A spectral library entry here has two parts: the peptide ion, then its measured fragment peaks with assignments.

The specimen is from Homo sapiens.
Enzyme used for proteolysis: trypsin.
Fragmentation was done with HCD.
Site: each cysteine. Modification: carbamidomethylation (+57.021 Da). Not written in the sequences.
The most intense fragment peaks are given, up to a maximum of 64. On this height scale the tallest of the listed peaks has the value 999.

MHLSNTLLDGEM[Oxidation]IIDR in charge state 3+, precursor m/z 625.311
* 175.12 -> 317 (y1)
* 187.07 -> 52 (internal GE)
* 229.12 -> 88 (internal LD)
* 269.11 -> 209 (b2)
* 284.01 -> 139
* 290.15 -> 259 (y2)
* 300.18 -> 46 (y5-CH4SO(2+))
* 302.10 -> 61 (internal DGE)
* 319.66 -> 52
* 320.15 -> 42
* 328.66 -> 84
* 332.18 -> 87 (y5(2+))
* 333.65 -> 82 (b6-H2O(2+))
* 334.11 -> 59 (internal GEM[Oxidation])
* 334.15 -> 54 (b6-NH3(2+))
* 342.66 -> 132 (b6(2+))
* 376.20 -> 73
* 382.19 -> 207 (b3)
* 385.21 -> 56
* 390.20 -> 105 (b7-H2O(2+))
* 399.20 -> 48 (b7(2+))
* 403.23 -> 394 (y3)
* 416.21 -> 54 (internal LSNT)
* 431.12 -> 49
* 449.13 -> 68 (internal DGEM[Oxidation])
* 469.22 -> 54 (b4)
* 471.99 -> 50
* 496.99 -> 49
* 507.97 -> 104
* 516.31 -> 375 (y4)
* 530.26 -> 46 (y9-H2O(2+))
* 539.26 -> 46 (y9(2+))
* 565.26 -> 43 (b5-H2O)
* 583.27 -> 101 (b5)
* 599.35 -> 193 (y5-CH4SO)
* 640.30 -> 54
* 656.32 -> 60 (a6)
* 663.35 -> 352 (y5)
* 666.30 -> 460 (b6-H2O)
* 684.31 -> 999 (b6)
* 728.39 -> 64 (y6-CH4SO)
* 751.39 -> 41
* 752.38 -> 42
* 753.38 -> 55
* 769.40 -> 81 (a7)
* 779.39 -> 249 (b7-H2O)
* 785.42 -> 270 (y7-CH4SO)
* 792.39 -> 98 (y6)
* 797.40 -> 661 (b7)
* 849.41 -> 422 (y7)
* 882.43 -> 74
* 900.44 -> 467 (y8-CH4SO)
* 910.48 -> 129 (b8)
* 946.43 -> 141 (y8-H2O)
* 947.42 -> 58 (y8-NH3)
* 948.44 -> 55
* 964.44 -> 786 (y8)
* 995.52 -> 88
* 1013.53 -> 255 (y9-CH4SO)
* 1025.50 -> 83 (b9)
* 1059.51 -> 98 (y9-H2O)
* 1077.53 -> 389 (y9)
* 1082.53 -> 57 (b10)
* 1211.57 -> 53 (b11)
Reliability: 99%

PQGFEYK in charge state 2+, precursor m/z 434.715
* 101.07 -> 100 (Q immonium)
* 102.06 -> 166 (E immonium)
* 104.05 -> 85
* 110.07 -> 227
* 115.09 -> 618
* 120.08 -> 620 (F immonium)
* 129.10 -> 850 (y1-H2O)
* 130.09 -> 513 (y1-NH3)
* 136.08 -> 672 (Y immonium)
* 141.07 -> 58
* 147.11 -> 870 (y1)
* 157.13 -> 66
* 175.12 -> 192
* 177.10 -> 115 (internal GF-CO)
* 187.15 -> 168
* 193.26 -> 225
* 198.12 -> 317 (a2)
* 199.18 -> 134
* 201.12 -> 68
* 202.12 -> 191
* 205.10 -> 189 (internal GF)
* 215.14 -> 202
* 219.15 -> 88
* 220.13 -> 193
* 221.13 -> 67
* 226.12 -> 553 (b2)
* 260.20 -> 101
* 277.12 -> 128 (internal FE)
* 283.14 -> 173 (b3)
* 288.14 -> 78
* 292.17 -> 115 (y2-H2O)
* 310.18 -> 999 (y2)
* 316.13 -> 100 (internal GFE-H2O)
* 333.16 -> 76 (internal QGF)
* 334.14 -> 227 (internal GFE)
* 361.71 -> 84
* 366.71 -> 104
* 375.24 -> 100
* 377.18 -> 66 (y6-H2O(2+))
* 380.70 -> 197
* 402.22 -> 138 (a4)
* 403.23 -> 381
* 421.21 -> 141 (y3-H2O)
* 425.67 -> 101
* 426.20 -> 188 (precursor-NH3(2+))
* 430.21 -> 135 (b4)
* 439.22 -> 98 (y3)
* 444.19 -> 96
* 445.17 -> 108
* 462.20 -> 119 (internal QGFE)
* 476.29 -> 79
* 510.34 -> 64
* 531.26 -> 92 (a5)
* 542.23 -> 88 (b5-NH3)
* 546.27 -> 143
* 559.25 -> 170 (b5)
* 586.29 -> 72 (y4)
* 642.31 -> 157
* 643.31 -> 834 (y5)
* 694.32 -> 61
* 722.42 -> 160
* 753.36 -> 256 (y6-H2O)
* 754.34 -> 592 (y6-NH3)
* 771.37 -> 454 (y6)
Reliability: 99%

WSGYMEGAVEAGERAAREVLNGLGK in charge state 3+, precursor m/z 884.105
* 101.07 -> 54
* 104.05 -> 138 (M immonium)
* 110.07 -> 113
* 120.08 -> 210
* 129.10 -> 184 (y1-H2O)
* 130.07 -> 338
* 130.09 -> 88 (y1-NH3)
* 132.08 -> 154
* 136.08 -> 205 (Y immonium)
* 147.11 -> 171 (y1)
* 156.08 -> 79
* 157.13 -> 53
* 159.09 -> 999 (W immonium)
* 170.06 -> 91
* 185.13 -> 85
* 204.13 -> 161 (y2)
* 228.11 -> 71
* 229.10 -> 55
* 246.12 -> 127 (a2)
* 257.09 -> 206
* 260.11 -> 79
* 274.12 -> 233 (b2)
* 313.13 -> 207 (b3-H2O)
* 331.14 -> 134 (b3)
* 374.24 -> 52
* 449.18 -> 63
* 466.21 -> 135 (a4)
* 494.20 -> 57 (b4)
* 553.28 -> 50
* 770.93 -> 103 (y15(2+))
* 774.41 -> 51
* 777.40 -> 60
* 793.07 -> 76 (y23(3+))
* 815.09 -> 183
* 822.07 -> 57 (y24(3+))
* 835.44 -> 53
* 852.79 -> 98
* 872.42 -> 64
* 872.76 -> 132
* 876.46 -> 56
* 878.43 -> 503 (precursor-NH3(3+))
* 890.48 -> 55
* 920.51 -> 52 (y18(2+))
* 939.83 -> 53
* 949.02 -> 349 (y19(2+))
* 967.51 -> 63
* 988.53 -> 50
* 988.85 -> 101
* 1004.53 -> 49 (y20-H2O(2+))
* 1005.52 -> 53
* 1013.54 -> 325 (y20(2+))
* 1015.03 -> 105
* 1079.06 -> 390 (y21(2+))
* 1105.55 -> 54
* 1125.55 -> 54
* 1160.59 -> 118 (y22(2+))
* 1168.57 -> 54
* 1180.59 -> 49 (y23-NH3(2+))
* 1189.10 -> 467 (y23(2+))
* 1222.14 -> 113
* 1223.62 -> 83 (y24-H2O(2+))
* 1224.10 -> 88 (b23(2+))
* 1232.62 -> 374 (y24(2+))
* 1252.60 -> 95 (b24(2+))
Reliability: 99%

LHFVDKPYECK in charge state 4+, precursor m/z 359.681
* 102.06 -> 133 (E immonium)
* 110.07 -> 318 (H immonium)
* 116.02 -> 24
* 120.08 -> 384 (F immonium)
* 129.07 -> 24
* 129.10 -> 785 (y1-H2O)
* 130.09 -> 31 (y1-NH3)
* 133.04 -> 45 (C(cam) immonium)
* 136.08 -> 79 (Y immonium)
* 147.11 -> 100 (y1)
* 166.06 -> 111
* 175.12 -> 41
* 178.05 -> 30
* 184.11 -> 86
* 185.16 -> 226
* 198.12 -> 24
* 209.09 -> 160
* 213.16 -> 44
* 219.15 -> 84 (internal FV-CO)
* 223.16 -> 80 (a2)
* 226.12 -> 398
* 227.10 -> 30
* 233.13 -> 89
* 234.12 -> 110
* 235.15 -> 910
* 244.13 -> 149 (internal DK)
* 247.15 -> 27 (internal FV)
* 251.15 -> 658 (b2)
* 257.14 -> 77 (internal HF-CO)
* 285.13 -> 218 (internal HF)
* 289.13 -> 30 (y2-H2O)
* 290.12 -> 32 (y2-NH3)
* 307.14 -> 386 (y2)
* 325.02 -> 26
* 341.02 -> 28
* 348.65 -> 240 (y5(2+))
* 349.65 -> 37
* 356.21 -> 240
* 380.21 -> 35 (b3-H2O)
* 390.17 -> 87 (internal PYE)
* 390.25 -> 26
* 393.19 -> 30
* 398.22 -> 578 (b3)
* 412.70 -> 94 (y6(2+))
* 418.18 -> 216 (y3-H2O)
* 435.54 -> 30
* 441.55 -> 372 (y10(3+))
* 461.21 -> 33 (y7-H2O(2+))
* 461.71 -> 30 (y7-NH3(2+))
* 470.22 -> 256 (y7(2+))
* 476.25 -> 36
* 499.23 -> 38 (internal HFVD)
* 500.77 -> 29 (b8(2+))
* 504.28 -> 221
* 505.28 -> 458
* 520.25 -> 70
* 550.20 -> 29 (internal PYEC)
* 588.77 -> 24
* 593.79 -> 40
* 599.25 -> 179 (y4)
* 618.36 -> 115
* 678.29 -> 145 (y5-H2O)
* 696.30 -> 999 (y5)
* 1012.17 -> 25
Reliability: 99%

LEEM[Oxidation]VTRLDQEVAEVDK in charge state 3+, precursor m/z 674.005
* 101.07 -> 133 (Q immonium)
* 102.06 -> 354 (E immonium)
* 110.07 -> 442
* 119.05 -> 130
* 120.08 -> 561
* 129.10 -> 746 (y1-H2O)
* 130.09 -> 330 (y1-NH3)
* 136.08 -> 999
* 147.11 -> 768 (y1)
* 157.13 -> 143
* 173.09 -> 69 (internal AE-CO)
* 183.11 -> 84 (internal VT-H2O)
* 183.15 -> 77
* 185.16 -> 99
* 197.13 -> 80
* 199.18 -> 320
* 201.09 -> 164 (internal AE)
* 201.12 -> 255 (internal VT)
* 213.09 -> 70
* 215.14 -> 901 (a2)
* 227.18 -> 141
* 231.10 -> 65
* 243.13 -> 614 (b2)
* 244.17 -> 77
* 249.16 -> 67
* 258.15 -> 69
* 260.20 -> 146
* 262.14 -> 374 (y2)
* 310.17 -> 72
* 312.16 -> 127
* 361.21 -> 176 (y3)
* 429.21 -> 202 (b7-H2O(2+))
* 547.27 -> 76
* 561.29 -> 194 (y5)
* 650.32 -> 170
* 652.67 -> 70 (precursor-CH4SO(3+))
* 653.31 -> 63
* 660.35 -> 82 (y6)
* 687.84 -> 72
* 693.86 -> 73
* 701.86 -> 314 (y12(2+))
* 709.33 -> 131
* 751.39 -> 262 (y13(2+))
* 757.34 -> 66
* 758.02 -> 75
* 792.91 -> 138 (y14-CH4SO(2+))
* 795.86 -> 162
* 824.91 -> 183 (y14(2+))
* 825.42 -> 235 (y14(2+) M+1)
* 842.42 -> 67
* 848.42 -> 76
* 853.40 -> 67
* 854.89 -> 65
* 857.44 -> 423 (y15-CH4SO(2+))
* 880.44 -> 87 (y15-H2O(2+))
* 880.93 -> 129 (y15-NH3(2+))
* 889.43 -> 518 (y15(2+))
* 890.93 -> 141
* 900.44 -> 71
* 906.46 -> 180
* 921.95 -> 148
* 945.45 -> 224
* 953.95 -> 255 (y16(2+))
* 954.46 -> 328
Reliability: 99%